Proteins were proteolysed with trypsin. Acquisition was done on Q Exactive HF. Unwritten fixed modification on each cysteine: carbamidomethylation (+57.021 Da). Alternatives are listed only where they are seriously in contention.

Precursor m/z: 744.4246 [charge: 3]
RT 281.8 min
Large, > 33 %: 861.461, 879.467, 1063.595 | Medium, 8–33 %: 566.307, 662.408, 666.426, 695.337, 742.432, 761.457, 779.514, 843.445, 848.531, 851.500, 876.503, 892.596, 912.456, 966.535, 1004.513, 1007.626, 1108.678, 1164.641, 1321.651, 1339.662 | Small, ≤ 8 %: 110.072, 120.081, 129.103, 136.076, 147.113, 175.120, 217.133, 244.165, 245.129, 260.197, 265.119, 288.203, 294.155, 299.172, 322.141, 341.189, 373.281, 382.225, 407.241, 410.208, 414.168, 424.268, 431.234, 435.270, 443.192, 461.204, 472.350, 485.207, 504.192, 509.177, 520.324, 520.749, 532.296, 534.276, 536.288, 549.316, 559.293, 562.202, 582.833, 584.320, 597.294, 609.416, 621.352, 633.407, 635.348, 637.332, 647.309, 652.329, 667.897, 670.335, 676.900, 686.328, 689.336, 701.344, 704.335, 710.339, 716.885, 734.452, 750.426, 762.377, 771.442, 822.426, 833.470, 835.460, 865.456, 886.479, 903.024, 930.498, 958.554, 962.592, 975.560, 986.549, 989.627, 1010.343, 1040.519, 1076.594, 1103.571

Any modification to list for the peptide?
The answer is no.

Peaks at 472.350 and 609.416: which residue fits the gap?
Delta = 137.066; match: histidine (H) (residue mass 137.059).

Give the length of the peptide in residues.
It contains 20 residues.

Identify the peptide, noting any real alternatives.
#1 EGLQRPPTPFTDLLGHVLLK [99%]

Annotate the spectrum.
  110.072 H immonium
  120.081 F immonium
  129.103 y1-18
  147.113 y1
  260.197 y2
  294.155 int GHV
  299.172 int GLQ
  341.189 b6^2+
  373.281 y3
  407.241 int LGHV
  410.208 b4-18
  431.234 b8-18^2+
  461.204 int PFTD
  472.350 y4
  566.307 b5-18
  584.320 b5
  609.416 y5
  666.426 y6
  667.897 y12-18^2+
  670.335 b12^2+
  676.900 y12^2+
  779.514 y7
  861.461 b8-18
  879.467 b8
  892.596 y8
  986.549 b18^2+
  989.627 y9-18
  1007.626 y9
  1108.678 y10
  1321.651 b12-18
  1339.662 b12

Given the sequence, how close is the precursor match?
Referenced to the computed m/z of 744.4231, the error is +2.1 ppm.